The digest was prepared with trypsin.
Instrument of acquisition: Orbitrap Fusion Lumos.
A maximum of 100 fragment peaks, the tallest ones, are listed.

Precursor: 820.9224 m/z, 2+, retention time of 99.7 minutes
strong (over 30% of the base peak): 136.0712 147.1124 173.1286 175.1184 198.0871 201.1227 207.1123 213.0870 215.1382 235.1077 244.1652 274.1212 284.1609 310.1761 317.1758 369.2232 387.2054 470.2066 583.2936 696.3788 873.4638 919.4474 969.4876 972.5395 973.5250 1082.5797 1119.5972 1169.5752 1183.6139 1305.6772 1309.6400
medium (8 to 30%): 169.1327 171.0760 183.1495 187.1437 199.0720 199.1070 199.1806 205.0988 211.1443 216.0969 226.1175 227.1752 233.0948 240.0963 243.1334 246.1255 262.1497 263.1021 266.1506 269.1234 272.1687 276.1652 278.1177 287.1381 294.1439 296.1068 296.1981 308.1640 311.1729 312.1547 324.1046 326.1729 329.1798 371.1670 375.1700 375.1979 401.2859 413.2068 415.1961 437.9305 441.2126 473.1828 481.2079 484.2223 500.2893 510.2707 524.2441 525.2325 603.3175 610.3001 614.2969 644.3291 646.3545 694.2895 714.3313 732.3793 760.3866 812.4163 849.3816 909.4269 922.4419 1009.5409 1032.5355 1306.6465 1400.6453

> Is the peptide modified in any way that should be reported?
Yes, this peptide has carbamidomethylation on C7 and carbamidomethylation on C11.

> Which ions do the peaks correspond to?
y1 147.1124; y2 310.1761; y3 470.2066; y4 583.2936; y5 696.3788; y7 969.4876; y8 1082.5797; y9 1183.6139; b2 216.0969; b3 329.1798; b2-H2O 198.0871; b2-NH3 199.0720; b3-H2O 311.1729; b3-NH3 312.1547; prec-NH3^2+ 812.4163; internal-TIC[Carbamidomethyl] 375.1700; internal-IC[Carbamidomethyl]L 387.2054; internal-IC[Carbamidomethyl]LL 500.2893

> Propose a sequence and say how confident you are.
  QSIETIC[Carbamidomethyl]LLLC[Carbamidomethyl]YK (prob. 0.99)

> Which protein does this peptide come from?
Serine/threonine-protein phosphatase (g.5197, A0A1B6G3M5, Cuerna arida), residues 97 to 109.

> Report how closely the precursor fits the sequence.
The theoretical m/z is 820.9230, which gives an error of -0.7 ppm.

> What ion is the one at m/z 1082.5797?
m/z 1082.5797 is due to y8, that is, the last 8 residues (ICLLLCYK), charge 1+.